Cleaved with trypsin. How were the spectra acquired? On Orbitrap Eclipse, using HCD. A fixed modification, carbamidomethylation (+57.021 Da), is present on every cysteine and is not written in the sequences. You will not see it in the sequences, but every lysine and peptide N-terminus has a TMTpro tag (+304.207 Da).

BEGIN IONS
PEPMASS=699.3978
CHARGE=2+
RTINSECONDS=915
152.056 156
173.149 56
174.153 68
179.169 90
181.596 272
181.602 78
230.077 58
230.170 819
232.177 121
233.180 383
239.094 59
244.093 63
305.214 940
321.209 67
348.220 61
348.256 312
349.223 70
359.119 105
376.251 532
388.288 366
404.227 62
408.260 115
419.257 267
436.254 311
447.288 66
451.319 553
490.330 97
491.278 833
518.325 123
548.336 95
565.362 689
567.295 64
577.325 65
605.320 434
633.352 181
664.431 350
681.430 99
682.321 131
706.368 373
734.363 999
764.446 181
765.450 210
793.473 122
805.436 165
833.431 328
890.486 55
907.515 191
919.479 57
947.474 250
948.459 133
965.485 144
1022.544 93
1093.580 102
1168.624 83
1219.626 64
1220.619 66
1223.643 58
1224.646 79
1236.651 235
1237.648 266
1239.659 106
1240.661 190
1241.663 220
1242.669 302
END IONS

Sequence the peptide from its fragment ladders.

The 2+ precursor ion, m/z 699.3978, has neutral mass 1396.781 Da.

y ladder, starting at 19.018 for water plus a proton, read from the C-terminus:
y1 451.319: +432.301 = K(+304.21)
y2 565.362: +114.043 = N
y3 664.431: +99.069 = V
y4 793.473: +129.042 = E
y5 907.515: +114.042 = N
y6 1022.544: +115.029 = D
Going from the last y ion to the whole peptide (MH+): 375.24 = A with the terminal +304.21

b ladder as read from the N-terminus, with a proton (1.007) as the base:
b1 376.251: +375.244 = A with the terminal +304.21
b2 491.278: +115.027 = D
b3 605.320: +114.042 = N
b4 734.363: +129.043 = E
b5 833.431: +99.068 = V
b6 947.474: +114.043 = N
Gap from the last b ion to MH+ - H2O: 432.30 = K(+304.21)

The matched peptide is ADNEVNK, calculated mass 1396.781 Da.

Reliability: 99%
Interpreted peaks: 230.077 DN internal, 244.093 NE internal, 305.214 whole tag, 348.256 a1, 359.119 DNE internal, 376.251 b1, 451.319 y1, 491.278 b2, 548.336 y2-NH3, 565.362 y2, 577.325 a3, 605.320 b3, 664.431 y3, 706.368 a4, 734.363 b4, 793.473 y4, 805.436 a5, 833.431 b5, 890.486 y5-NH3, 907.515 y5, 919.479 a6, 947.474 b6, 1022.544 y6